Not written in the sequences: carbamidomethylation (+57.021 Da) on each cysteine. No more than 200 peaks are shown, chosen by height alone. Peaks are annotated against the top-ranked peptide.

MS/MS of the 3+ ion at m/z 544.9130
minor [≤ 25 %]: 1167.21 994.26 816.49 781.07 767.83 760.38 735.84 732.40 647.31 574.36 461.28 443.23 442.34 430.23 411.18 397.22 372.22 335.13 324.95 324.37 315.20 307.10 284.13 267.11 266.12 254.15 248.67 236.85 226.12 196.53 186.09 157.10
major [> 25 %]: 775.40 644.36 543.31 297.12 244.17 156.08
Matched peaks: y1 +H 156.08 | y2 +Q 284.13 | y3 +I 397.22 | y5 +SY 647.31 | b2 +VG 157.10 | y2-H2O 266.12 | y2-NH3 267.11 | b8-H2O++ 411.18
Proposed sequence: VGCLHGNTM[Oxidation]SYIQH
How sure: strong, 90%
Precursor error: -0.8 ppm
Intensity explained: 29%
Taxon: Caenorhabditis elegans
Stretches of unproven order: V1-G2, C3-M9, S10-Y11

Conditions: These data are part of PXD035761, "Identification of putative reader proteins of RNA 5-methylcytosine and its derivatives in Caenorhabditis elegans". The sample originates from Caenorhabditis elegans. Recorded for this sample: material: whole worm lysate, RNA bait pulldown; time: gravid adult; medium: NGM plates with E. coli HB101. Peptides were generated by digestion with trypsin. The mass spectrometer was Q Exactive. Processing: isotope clusters collapsed and converted to charge 1; other peaks left as measured.